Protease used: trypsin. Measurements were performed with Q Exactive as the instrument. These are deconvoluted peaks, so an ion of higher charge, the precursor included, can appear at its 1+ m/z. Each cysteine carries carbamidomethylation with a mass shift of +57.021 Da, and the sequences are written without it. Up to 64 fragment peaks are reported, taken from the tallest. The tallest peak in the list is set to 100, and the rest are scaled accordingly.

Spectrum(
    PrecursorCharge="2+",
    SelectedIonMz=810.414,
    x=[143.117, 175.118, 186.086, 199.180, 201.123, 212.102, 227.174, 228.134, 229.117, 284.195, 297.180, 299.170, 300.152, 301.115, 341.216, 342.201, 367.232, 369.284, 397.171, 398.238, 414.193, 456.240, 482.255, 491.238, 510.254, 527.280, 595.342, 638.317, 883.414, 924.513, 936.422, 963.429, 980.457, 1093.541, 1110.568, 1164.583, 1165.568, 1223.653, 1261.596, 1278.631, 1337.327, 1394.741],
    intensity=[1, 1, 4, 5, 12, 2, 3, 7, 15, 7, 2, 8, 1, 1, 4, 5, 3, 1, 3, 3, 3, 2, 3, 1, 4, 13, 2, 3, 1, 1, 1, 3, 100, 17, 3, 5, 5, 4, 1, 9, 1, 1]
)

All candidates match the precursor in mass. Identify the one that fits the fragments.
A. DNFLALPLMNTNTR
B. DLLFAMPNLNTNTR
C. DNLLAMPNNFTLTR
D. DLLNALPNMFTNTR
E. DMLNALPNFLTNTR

D
Matching b and y ions: 1 for A, 4 for B, 5 for C, 11 for D and 1 for E.

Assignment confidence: near certain
Fragment ions:
y1 175.118
int NA 186.086
int LL-28 199.180
a2 201.123
int PN 212.102
int LL 227.174
int LN 228.134
b2 229.117
int LNA 299.170
int LLN 341.216
b3 342.201
b4 456.240
b5-17 510.254
b5 527.280
y5 638.317
y7 883.414
y8-17 963.429
y8 980.457
y9 1093.541
y10 1164.583
y11-17 1261.596
y11 1278.631